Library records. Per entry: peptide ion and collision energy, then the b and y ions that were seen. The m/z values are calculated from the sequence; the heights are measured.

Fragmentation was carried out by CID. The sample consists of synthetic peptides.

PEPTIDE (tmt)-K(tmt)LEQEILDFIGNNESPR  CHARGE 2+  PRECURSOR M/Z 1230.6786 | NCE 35
1873.929 ... 1100 y16
1859.068 ... 400 b12
1760.845 ... 400 y15
1745.025 ... 300 b11
1688.004 ... 900 b10
1631.802 ... 600 y14
1574.919 ... 1000 b9
1503.744 ... 400 y13
1427.851 ... 8701 b8
1374.701 ... 1300 y12
1312.824 ... 1000 b7
1261.617 ... 700 y11
1199.740 ... 2000 b6
1148.533 ... 1600 y10
1143.623 ... 900 b16++
1095.096 ... 2500 b15++
1086.656 ... 3201 b5
1051.580 ... 300 b14++
1033.506 ... 10000 y9
987.059 ... 200 b13++
957.613 ... 1100 b4
930.038 ... 400 b12++
886.438 ... 600 y8
844.505 ... 300 b10++
829.555 ... 1500 b3
787.963 ... 400 b9++
773.354 ... 1300 y7
716.332 ... 200 y6
714.429 ... 900 b8++
700.512 ... 800 b2
602.289 ... 300 y5
587.428 ... 1300 b1
359.204 ... 100 y3

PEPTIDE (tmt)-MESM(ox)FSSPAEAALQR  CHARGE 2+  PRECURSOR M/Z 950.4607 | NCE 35
1725.802 ... 2500 b14
1597.744 ... 1300 b13
1539.711 ... 2500 y14
1484.660 ... 1899 b12
1413.623 ... 1600 b11
1410.668 ... 4500 y13
1342.586 ... 5298 b10
1323.636 ... 1300 y12
1213.543 ... 1400 b9
1176.601 ... 4800 y11
1142.506 ... 200 b8
1045.453 ... 4900 b7
1029.532 ... 6299 y10
958.421 ... 1700 b6
871.389 ... 4099 b5
855.468 ... 9800 y8
770.359 ... 200 y14++
758.416 ... 700 y7
724.321 ... 2600 b4
705.838 ... 400 y13++
687.378 ... 1300 y6
662.322 ... 200 y12++
588.804 ... 300 y11++
577.285 ... 3101 b3
558.336 ... 10000 y5
490.253 ... 6699 b2
487.299 ... 1700 y4
471.754 ... 300 y9++
416.262 ... 1400 y3
361.211 ... 2700 b1
303.178 ... 400 y2

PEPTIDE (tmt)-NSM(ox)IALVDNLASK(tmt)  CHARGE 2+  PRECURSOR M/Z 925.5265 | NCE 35
1506.840 ... 600 y12
1474.777 ... 600 b12
1419.808 ... 300 y11
1387.745 ... 1200 b11
1316.708 ... 1000 b10
1272.772 ... 1300 y10
1203.624 ... 500 b9
1159.688 ... 3000 y9
1089.581 ... 5898 b8
1088.651 ... 2800 y8
975.567 ... 3101 y7
974.554 ... 2100 b7
876.499 ... 4700 y6
875.486 ... 3301 b6
762.402 ... 3601 b5
761.472 ... 10000 y5
753.924 ... 400 y12++
691.365 ... 1200 b4
647.429 ... 800 y4
578.281 ... 1100 b3
544.829 ... 100 y8++
534.345 ... 1899 y3
463.308 ... 2000 y2
431.245 ... 800 b2
376.276 ... 1700 y1
344.213 ... 700 b1

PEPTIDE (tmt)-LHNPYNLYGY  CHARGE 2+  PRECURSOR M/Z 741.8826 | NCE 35
1081.599 ... 2000 b7
1003.452 ... 400 y8
968.515 ... 1200 b6
889.409 ... 1500 y7
854.472 ... 1000 b5
691.409 ... 300 b4
651.346 ... 10000 b9++
629.293 ... 500 y5
622.835 ... 7002 b8++
594.356 ... 3601 b3
541.303 ... 9600 b7++
515.250 ... 400 y4
484.761 ... 3799 b6++
480.313 ... 900 b2
427.740 ... 500 b5++
402.166 ... 800 y3
343.254 ... 300 b1
239.103 ... 200 y2

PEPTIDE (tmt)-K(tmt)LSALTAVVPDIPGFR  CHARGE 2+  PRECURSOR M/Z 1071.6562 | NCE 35
1968.193 ... 300 b15
1821.125 ... 100 b14
1667.051 ... 900 b12
1555.884 ... 1600 y15
1553.967 ... 7500 b11
1442.800 ... 1200 y14
1355.768 ... 400 y13
1341.887 ... 4700 b9
1284.731 ... 600 y12
1242.819 ... 3701 b8
1171.647 ... 1000 y11
1143.750 ... 1899 b7
1072.713 ... 400 b6
999.562 ... 1000 y9
984.600 ... 600 b15++
971.665 ... 2000 b5
911.066 ... 200 b14++
900.494 ... 1300 y8
882.555 ... 400 b13++
858.581 ... 1801 b4
834.029 ... 200 b12++
801.425 ... 2600 y7
787.544 ... 600 b3
777.487 ... 400 b11++
700.512 ... 700 b2
671.447 ... 500 b9++
621.913 ... 600 b8++
589.346 ... 10000 y5
587.428 ... 1500 b1
586.327 ... 100 y11++
500.285 ... 100 y9++
476.262 ... 1300 y4

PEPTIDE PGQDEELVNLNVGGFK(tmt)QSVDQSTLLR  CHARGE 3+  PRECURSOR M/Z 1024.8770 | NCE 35
1764.981 ... 109 y14
1707.959 ... 109 y13
1650.938 ... 217 y12
1488.285 ... 652 y25++
1459.775 ... 1848 y24++
1449.756 ... 870 b25++
1422.686 ... 326 b14
1395.745 ... 1414 y23++
1393.214 ... 217 b24++
1365.664 ... 435 b13
1338.232 ... 2717 y22++
1336.672 ... 326 b23++
1308.643 ... 652 b12
1286.148 ... 326 b22++
1273.711 ... 2500 y21++
1242.632 ... 326 b21++
1209.575 ... 3804 b11
1178.603 ... 1631 b20++
1152.647 ... 4673 y19++
1146.611 ... 652 y10
1121.089 ... 435 b19++
1103.113 ... 8042 y18++
1095.532 ... 1957 b10
1071.555 ... 217 b18++
1046.092 ... 1305 y17++
1028.039 ... 217 b17++
1018.553 ... 109 y9
989.550 ... 10000 y16++
982.448 ... 2500 b9
964.010 ... 326 b16++
932.528 ... 2065 y15++
931.521 ... 761 y8
882.994 ... 2500 y14++
868.405 ... 1522 b8
854.483 ... 1196 y13++
832.452 ... 870 y7
825.972 ... 435 y12++
769.336 ... 1196 b7
752.438 ... 978 y11++
717.425 ... 1957 y6
656.252 ... 652 b6
589.367 ... 326 y5
527.210 ... 544 b5
509.780 ... 326 y9++
401.287 ... 109 y3
398.167 ... 1087 b4
359.216 ... 217 y6++

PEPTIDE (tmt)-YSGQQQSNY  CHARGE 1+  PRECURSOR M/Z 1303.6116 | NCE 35
1122.538 ... 10000 b8
1008.495 ... 4800 b7
921.463 ... 8599 b6
911.385 ... 700 y8
824.353 ... 100 y7
793.404 ... 5498 b5
665.346 ... 3601 b4
639.273 ... 100 y5
537.287 ... 900 b3
511.215 ... 100 y4
480.266 ... 1100 b2
393.234 ... 700 b1

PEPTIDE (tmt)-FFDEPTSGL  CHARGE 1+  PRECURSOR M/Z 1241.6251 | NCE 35
1110.531 ... 1600 b8
1053.509 ... 1801 b7
966.477 ... 1200 b6
865.429 ... 500 b5
768.377 ... 7700 b4
639.334 ... 10000 b3
524.307 ... 800 b2
474.256 ... 300 y5
377.239 ... 500 b1

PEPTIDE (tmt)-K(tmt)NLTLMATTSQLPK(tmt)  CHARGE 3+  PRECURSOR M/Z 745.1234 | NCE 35
1331.812 ... 200 b8
1230.764 ... 200 b7
1159.727 ... 100 b6
1074.636 ... 200 y8
1028.687 ... 200 b5
1003.599 ... 500 y7
929.547 ... 200 b13++
915.603 ... 100 b4
902.551 ... 500 y6
881.021 ... 10000 b12++
824.479 ... 4099 b11++
814.555 ... 200 b3
801.503 ... 1000 y5
760.450 ... 700 b10++
716.934 ... 1000 b9++
714.471 ... 700 y4
701.471 ... 300 b2
666.410 ... 1700 b8++
659.884 ... 100 y10++
615.886 ... 1500 b7++
587.428 ... 500 b1
586.413 ... 1100 y3
580.367 ... 1200 b6++
514.847 ... 500 b5++
473.328 ... 6099 y2
458.305 ... 200 b4++
376.276 ... 900 y1

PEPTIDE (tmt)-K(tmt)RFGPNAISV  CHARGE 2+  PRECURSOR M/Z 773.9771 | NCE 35
1342.836 ... 100 b8
1229.752 ... 200 b7
1158.715 ... 200 b6
960.526 ... 800 y9
947.619 ... 400 b4
890.598 ... 400 b3
804.425 ... 200 y8
743.529 ... 1300 b2
715.438 ... 4500 b9++
671.922 ... 10000 b8++
657.357 ... 3999 y7
615.380 ... 6299 b7++
600.335 ... 600 y6
587.428 ... 700 b1
579.861 ... 3301 b6++
522.840 ... 400 b5++

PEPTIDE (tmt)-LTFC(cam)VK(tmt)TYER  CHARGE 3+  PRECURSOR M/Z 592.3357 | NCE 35
1184.630 ... 100 y7
1024.599 ... 100 y6
925.530 ... 200 y5
850.469 ... 300 b5
800.944 ... 10000 b9++
751.401 ... 900 b4
736.423 ... 2300 b8++
716.876 ... 3799 y9++
666.353 ... 1100 y8++
654.891 ... 1700 b7++
604.367 ... 2700 b6++
568.273 ... 500 y4
512.803 ... 300 y6++
467.225 ... 200 y3
463.269 ... 200 y5++
444.302 ... 800 b2
343.254 ... 900 b1
304.162 ... 200 y2
175.119 ... 700 y1